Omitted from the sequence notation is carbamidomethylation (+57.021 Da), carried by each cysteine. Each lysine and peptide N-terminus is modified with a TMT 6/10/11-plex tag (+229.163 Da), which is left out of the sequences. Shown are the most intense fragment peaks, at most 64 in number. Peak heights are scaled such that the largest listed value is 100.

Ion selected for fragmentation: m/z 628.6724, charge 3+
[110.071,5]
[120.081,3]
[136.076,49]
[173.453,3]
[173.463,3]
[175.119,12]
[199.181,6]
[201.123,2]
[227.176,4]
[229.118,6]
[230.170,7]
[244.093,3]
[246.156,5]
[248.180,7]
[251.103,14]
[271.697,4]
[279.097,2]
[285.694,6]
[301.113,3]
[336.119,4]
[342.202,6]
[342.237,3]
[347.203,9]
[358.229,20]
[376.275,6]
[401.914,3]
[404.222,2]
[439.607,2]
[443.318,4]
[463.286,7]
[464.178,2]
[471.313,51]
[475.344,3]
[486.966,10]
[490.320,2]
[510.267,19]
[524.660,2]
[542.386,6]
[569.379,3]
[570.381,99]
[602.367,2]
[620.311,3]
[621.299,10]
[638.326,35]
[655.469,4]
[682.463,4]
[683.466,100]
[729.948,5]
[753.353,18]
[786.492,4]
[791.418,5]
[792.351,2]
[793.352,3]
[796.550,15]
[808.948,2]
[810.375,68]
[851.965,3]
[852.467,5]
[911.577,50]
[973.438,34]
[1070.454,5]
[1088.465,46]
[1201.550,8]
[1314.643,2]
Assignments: 175.119 is y1, 246.156 is y2, 347.203 is y3, 510.267 is y4, 638.326 is y5, 753.353 is y6, 810.375 is y7, 973.438 is y8, 1088.465 is y9, 1201.550 is y10, 1314.643 is y11, 358.229 is b1, 471.313 is b2, 570.381 is b3, 683.466 is b4, 796.550 is b5, 911.577 is b6, 620.311 is y5-H2O, 621.299 is y5-NH3, 793.352 is y7-NH3, 1070.454 is y9-H2O, 443.318 is a2, 542.386 is a3, 655.469 is a4, 199.181 is int(LI-CO), 201.123 is int(ID-CO), 227.176 is int(LI), 229.118 is int(ID), 244.093 is int(DQ), 251.103 is int(DY-CO), 279.097 is int(DY), 301.113 is int(GDQ), 336.119 is int(DYG), 342.202 is int(LID), 464.178 is int(YGDQ), 136.076 is immonium Y, 230.170 is tag ion
Match: QLVLIDYGDQYTAR (confidence 99%)
Mods: only the fixed ones; Matched intensity: 87%; From protein: Nucleoside diphosphate kinase homolog 7 (NME7, Q9Y5B8); Protein's organism: Homo sapiens; Measured neutral mass: 1882.995 Da; Stretches of unproven order: none

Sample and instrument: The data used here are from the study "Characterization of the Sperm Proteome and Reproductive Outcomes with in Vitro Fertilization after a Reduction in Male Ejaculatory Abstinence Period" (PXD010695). organism=Homo sapiens. The sample: material: sperm from semen; clinical group: normal. Protein cleavage by trypsin. Instrument: Orbitrap Fusion, HCD.